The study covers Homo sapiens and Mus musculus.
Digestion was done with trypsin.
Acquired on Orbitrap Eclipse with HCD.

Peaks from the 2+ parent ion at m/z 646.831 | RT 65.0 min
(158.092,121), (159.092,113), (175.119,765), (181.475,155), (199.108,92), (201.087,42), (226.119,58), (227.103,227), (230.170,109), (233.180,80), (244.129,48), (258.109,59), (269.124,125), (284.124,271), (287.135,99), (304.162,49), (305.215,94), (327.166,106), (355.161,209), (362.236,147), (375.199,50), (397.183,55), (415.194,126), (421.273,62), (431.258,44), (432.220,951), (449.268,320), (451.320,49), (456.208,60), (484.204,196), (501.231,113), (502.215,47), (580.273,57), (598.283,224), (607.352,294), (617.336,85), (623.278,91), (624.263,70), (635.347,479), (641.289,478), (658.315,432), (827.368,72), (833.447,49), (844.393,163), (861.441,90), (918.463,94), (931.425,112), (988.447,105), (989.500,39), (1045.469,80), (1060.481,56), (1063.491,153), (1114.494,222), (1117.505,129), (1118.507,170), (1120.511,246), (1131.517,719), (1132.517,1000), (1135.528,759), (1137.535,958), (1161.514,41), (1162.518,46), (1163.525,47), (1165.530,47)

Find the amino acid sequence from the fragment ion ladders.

Precursor neutral mass is 1291.647 Da (m/z 646.831, charge state 2+).

Reading the y ions from the C-terminus, with water plus a proton (19.018) as the start:
y1 175.119: +156.101 = R
y2 304.162: +129.043 = E
y3 375.199: +71.037 = A
y4 432.220: +57.021 = G
y6 658.315: +226.095 = maybe E + P; order not shown
y7 844.393: +186.078 = W
y8 931.425: +87.032 = S
Interval from the last y ion to the full peptide (MH+): 361.23 = G with the terminal +304.21

b series from the N-terminal end, starting value H+ (1.007):
b1 362.236: +361.229 = G with the terminal +304.21
b2 449.268: +87.032 = S
b3 635.347: +186.079 = W
b5 861.441: +226.094 = maybe E + P; order not shown
b6 918.463: +57.022 = G
b7 989.500: +71.037 = A
Subtract the last b ion from the whole peptide (MH+, less water): 285.14 = maybe E + R, or V + W; order not shown

From these steps alone: (tmtpro)-GSW[226.094 Da]GAER.

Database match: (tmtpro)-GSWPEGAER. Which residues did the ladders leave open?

Gap 226.094 -> PE (226.095)
Whole peptide: calculated 1291.648 Da, measured 1291.647.

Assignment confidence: near certain
Peak annotations: y1 (175.119), y2 (304.162), y3 (375.199), y4 (432.220), y6 (658.315), y7 (844.393), y8 (931.425), b1 (362.236), b2 (449.268), b3 (635.347), b5 (861.441), b6 (918.463), b7 (989.500), y1-NH3 (158.092), y2-NH3 (287.135), y4-NH3 (415.194), y6-NH3 (641.289), y7-NH3 (827.368), b2-H2O (431.258), b3-H2O (617.336), a2 (421.273), a3 (607.352), a5 (833.447), PE-CO internal (199.108), AE internal (201.087), PE internal (227.103), EGA internal (258.109), PEG internal (284.124), PEGA internal (355.161), PEGAE internal (484.204), imm(W) (159.092), cleaved tag (305.215)